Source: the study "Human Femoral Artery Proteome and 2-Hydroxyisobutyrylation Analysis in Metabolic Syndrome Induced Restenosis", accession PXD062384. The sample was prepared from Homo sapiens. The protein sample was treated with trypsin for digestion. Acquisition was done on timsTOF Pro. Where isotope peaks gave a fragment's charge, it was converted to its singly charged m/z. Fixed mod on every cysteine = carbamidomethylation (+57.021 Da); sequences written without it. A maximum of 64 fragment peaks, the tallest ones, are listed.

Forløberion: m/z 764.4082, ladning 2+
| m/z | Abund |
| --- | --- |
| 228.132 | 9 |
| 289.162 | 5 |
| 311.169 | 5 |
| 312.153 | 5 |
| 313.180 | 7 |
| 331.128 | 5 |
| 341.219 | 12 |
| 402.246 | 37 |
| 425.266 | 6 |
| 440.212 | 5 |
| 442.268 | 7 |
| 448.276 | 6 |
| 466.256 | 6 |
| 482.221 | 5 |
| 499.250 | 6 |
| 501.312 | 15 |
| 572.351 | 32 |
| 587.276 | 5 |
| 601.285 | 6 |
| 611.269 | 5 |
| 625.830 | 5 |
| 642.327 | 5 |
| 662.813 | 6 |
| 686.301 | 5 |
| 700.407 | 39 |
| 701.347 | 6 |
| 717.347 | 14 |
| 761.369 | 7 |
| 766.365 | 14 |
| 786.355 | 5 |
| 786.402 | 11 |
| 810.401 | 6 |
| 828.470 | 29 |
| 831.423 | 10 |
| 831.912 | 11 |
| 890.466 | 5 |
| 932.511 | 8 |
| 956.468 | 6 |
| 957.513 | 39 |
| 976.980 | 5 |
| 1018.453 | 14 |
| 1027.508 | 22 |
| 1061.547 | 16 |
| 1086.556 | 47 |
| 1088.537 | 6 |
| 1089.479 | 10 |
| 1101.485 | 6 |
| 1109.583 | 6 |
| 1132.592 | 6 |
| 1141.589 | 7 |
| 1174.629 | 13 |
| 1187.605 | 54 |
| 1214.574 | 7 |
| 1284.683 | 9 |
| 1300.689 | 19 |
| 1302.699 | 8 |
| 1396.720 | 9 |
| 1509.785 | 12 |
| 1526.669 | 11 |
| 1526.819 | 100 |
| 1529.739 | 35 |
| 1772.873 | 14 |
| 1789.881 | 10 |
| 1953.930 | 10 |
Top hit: LNITEEQQAVLNR (99%)
Modifications: none
Protein match: Echinoderm microtubule-associated protein-like 1 (EML1, O00423)
Organism: Homo sapiens
Residues whose order the peaks leave open: L1-N2, N12-R13
Peak annotations: 289.16 y2 | 402.25 y3 | 501.31 y4 | 572.35 y5 | 700.41 y6 | 828.47 y7 | 957.51 y8 | 1086.56 y9 | 1187.61 y10 | 1300.69 y11 | 228.13 b2 | 341.22 b3 | 442.27 b4 | 956.47 b8 | 1027.51 b9 | 642.33 y11-NH3^2 | 1396.72 y12-H2O | 810.40 b7-H2O